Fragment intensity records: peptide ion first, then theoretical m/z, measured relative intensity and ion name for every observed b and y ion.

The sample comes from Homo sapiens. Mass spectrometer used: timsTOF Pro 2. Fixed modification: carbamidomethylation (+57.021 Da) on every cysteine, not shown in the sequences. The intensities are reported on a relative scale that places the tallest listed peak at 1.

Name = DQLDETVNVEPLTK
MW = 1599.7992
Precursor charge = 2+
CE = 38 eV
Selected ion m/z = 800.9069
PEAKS
244.09  0.90 b2
248.16  0.49 y2
357.18  1.00 b3
361.24  0.50 y3
458.30  0.71 y4
472.20  0.47 b4
587.34  0.90 y5
601.25  0.54 b5
686.41  0.40 y6
702.29  0.18 b6
800.45  0.63 y7
801.36  0.21 b7
899.52  0.50 y8
915.41  0.06 b8
1000.57  0.54 y9
1014.47  0.24 b9
1129.61  0.75 y10
1143.52  0.32 b10
1244.64  0.52 y11
1357.72  0.09 y12
//

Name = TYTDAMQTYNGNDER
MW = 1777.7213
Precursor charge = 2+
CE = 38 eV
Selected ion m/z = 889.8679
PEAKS
265.12  0.67 b2
304.16  0.59 y2
419.19  0.78 y3
481.19  0.38 b4
533.23  0.50 y4
552.23  1.00 b5
590.25  0.62 y5
683.27  0.32 b6
704.30  0.56 y6
811.33  0.72 b7
867.36  0.29 y7
912.38  0.46 b8
968.41  0.69 y8
1096.47  0.73 y9
1189.48  0.50 b10
1227.51  0.24 y10
1413.57  0.49 y12
1514.62  0.10 y13
//

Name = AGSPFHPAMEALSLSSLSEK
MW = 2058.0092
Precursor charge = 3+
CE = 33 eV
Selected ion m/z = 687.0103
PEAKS
276.16  0.18 y2
363.19  0.25 y3
382.21  0.24 y7++
383.19  0.07 b8++
425.73  0.24 y8++
448.71  0.20 b9++
476.27  0.08 y4
482.27  0.25 y9++
513.23  0.39 b10++
548.75  0.14 b11++
563.30  0.25 y5
597.28  0.23 b6
605.29  0.23 b12++
648.81  0.14 b13++
650.34  1.00 y6
705.35  0.12 b14++
748.86  0.27 b15++
763.42  0.30 y7
765.37  0.03 b8
792.38  0.13 b16++
800.41  0.14 y15++
850.45  0.46 y8
873.94  0.12 y16++
896.41  0.12 b9
922.47  0.21 y17++
963.54  0.18 y9
965.98  0.22 y18++
994.49  0.18 y19++
1025.45  0.03 b10
1034.57  0.20 y10
1096.49  0.27 b11
1163.62  0.02 y11
1209.57  0.25 b12
1462.75  0.05 y14
//

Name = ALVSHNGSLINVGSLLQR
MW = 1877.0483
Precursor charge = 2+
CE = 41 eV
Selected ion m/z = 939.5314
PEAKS
303.18  0.51 y2
416.26  0.62 y3
508.29  1.00 b5
529.35  0.46 y4
673.40  0.08 y6
679.35  0.45 b7
766.38  0.39 b8
772.47  0.35 y7
879.47  0.08 b9
886.51  0.44 y8
992.55  0.19 b10
999.59  0.28 y9
1106.60  0.45 b11
1112.68  0.22 y10
1205.66  0.36 b12
1256.73  0.41 y12
//